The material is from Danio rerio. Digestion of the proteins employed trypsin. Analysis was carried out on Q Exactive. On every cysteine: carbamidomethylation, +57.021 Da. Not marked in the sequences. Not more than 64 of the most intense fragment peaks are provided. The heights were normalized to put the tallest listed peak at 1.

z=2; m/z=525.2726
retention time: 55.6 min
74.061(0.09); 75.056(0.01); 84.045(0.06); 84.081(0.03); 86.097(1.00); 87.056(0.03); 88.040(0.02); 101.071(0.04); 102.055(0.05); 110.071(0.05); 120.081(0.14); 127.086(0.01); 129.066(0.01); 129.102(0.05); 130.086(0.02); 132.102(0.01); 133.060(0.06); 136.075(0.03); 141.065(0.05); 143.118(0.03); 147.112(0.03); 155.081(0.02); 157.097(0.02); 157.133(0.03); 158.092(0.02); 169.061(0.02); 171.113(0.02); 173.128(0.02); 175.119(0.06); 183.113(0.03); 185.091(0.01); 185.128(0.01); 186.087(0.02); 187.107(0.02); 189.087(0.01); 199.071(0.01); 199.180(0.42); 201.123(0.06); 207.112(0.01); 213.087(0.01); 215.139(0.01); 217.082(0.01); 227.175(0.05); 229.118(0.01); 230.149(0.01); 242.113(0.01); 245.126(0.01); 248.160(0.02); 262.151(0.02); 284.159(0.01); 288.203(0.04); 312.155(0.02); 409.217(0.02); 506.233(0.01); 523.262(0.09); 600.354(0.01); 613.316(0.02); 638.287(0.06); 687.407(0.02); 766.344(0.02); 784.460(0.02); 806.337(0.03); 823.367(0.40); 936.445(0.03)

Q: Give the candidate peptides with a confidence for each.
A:
1. LIGQDNFSR [99%]

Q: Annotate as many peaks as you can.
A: 175.119 [y1+ +R], 262.151 [y2+ +S], 409.217 [y3+ +F], 523.262 [y4+ +N], 638.287 [y5+ +D], 766.344 [y6+ +Q], 823.367 [y7+ +G], 936.445 [y8+ +I], 227.175 [b2+ +LI], 158.092 [y1-NH3+], 245.126 [y2-NH3+], 506.233 [y4-NH3+], 806.337 [y7-NH3+], 199.180 [a2+], 143.118 [int IG-CO], 171.113 [int IG], 186.087 [int GQ], 84.045 [Imm-Q-NH3], 86.097 [Imm-L/I], 87.056 [Imm-N], 88.040 [Imm-D], 101.071 [Imm-Q], 120.081 [Imm-F]